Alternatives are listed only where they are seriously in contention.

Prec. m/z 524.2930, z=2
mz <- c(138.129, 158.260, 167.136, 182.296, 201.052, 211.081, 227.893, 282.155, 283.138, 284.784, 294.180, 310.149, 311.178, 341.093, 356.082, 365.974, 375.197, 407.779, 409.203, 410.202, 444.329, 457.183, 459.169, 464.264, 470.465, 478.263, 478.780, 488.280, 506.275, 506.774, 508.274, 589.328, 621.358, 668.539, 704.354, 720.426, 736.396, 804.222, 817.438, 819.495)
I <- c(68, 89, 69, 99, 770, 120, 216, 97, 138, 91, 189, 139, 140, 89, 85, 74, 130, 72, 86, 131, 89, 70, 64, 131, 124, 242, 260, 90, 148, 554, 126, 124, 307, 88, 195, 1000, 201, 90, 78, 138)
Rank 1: GNGVVIVDFK - high, 99%
Share of listed intensity explained: 35%
Bonds covered: 6 of 9
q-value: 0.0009
Observed mass: 1046.571 Da
Residues whose order the peaks leave open: G1-G3, F9-K10
Fragment annotation: 211.081 -> b(3)-H2O; 294.180 -> y(2); 310.149 -> b(4)-H2O; 409.203 -> y(3); 410.202 -> b(5)-NH3; 508.274 -> y(4); 621.358 -> y(5); 720.426 -> y(6); 736.396 -> b(8)-H2O; 819.495 -> y(7)

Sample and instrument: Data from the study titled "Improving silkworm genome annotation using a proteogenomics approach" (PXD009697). Taxonomy: Bombyx mori. For digestion, trypsin was used. For these measurements the instrument was LTQ Orbitrap.